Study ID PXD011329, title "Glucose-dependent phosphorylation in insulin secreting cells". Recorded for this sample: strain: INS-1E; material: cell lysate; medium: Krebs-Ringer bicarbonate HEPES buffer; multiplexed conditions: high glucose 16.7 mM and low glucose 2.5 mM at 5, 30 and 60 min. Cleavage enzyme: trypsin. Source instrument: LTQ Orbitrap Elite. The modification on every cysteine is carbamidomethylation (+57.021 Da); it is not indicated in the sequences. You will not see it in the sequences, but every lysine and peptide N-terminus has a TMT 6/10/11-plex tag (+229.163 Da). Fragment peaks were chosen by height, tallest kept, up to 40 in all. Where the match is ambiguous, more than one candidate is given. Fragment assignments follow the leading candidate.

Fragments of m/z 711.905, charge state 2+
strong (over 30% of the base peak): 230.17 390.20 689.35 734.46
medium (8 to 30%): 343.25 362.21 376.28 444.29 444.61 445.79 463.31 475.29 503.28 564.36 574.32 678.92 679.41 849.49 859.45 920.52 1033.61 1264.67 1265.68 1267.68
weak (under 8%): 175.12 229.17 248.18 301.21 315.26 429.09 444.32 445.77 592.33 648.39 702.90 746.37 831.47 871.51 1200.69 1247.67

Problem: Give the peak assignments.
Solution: 230.17 [intact tag] | 689.35 [b4] | 734.46 [y5] | 390.20 [b1] | 503.28 [b2] | 574.32 [b3] | 849.49 [y6] | 376.28 [y1] | 920.52 [y7] | 362.21 [a1] | 564.36 [y3] | 475.29 [a2] | 463.31 [y2] | 1033.61 [y8] | 859.45 [b6] | 746.37 [b5] | 702.90 [p-H2O(2+)]

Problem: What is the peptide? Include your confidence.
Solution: {"CIAN[Deamidated]GITSK": "99%"}

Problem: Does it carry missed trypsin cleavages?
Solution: Missed sites: 0.

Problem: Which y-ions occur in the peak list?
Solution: y1, y2, y3, y5, y6, y7 and y8.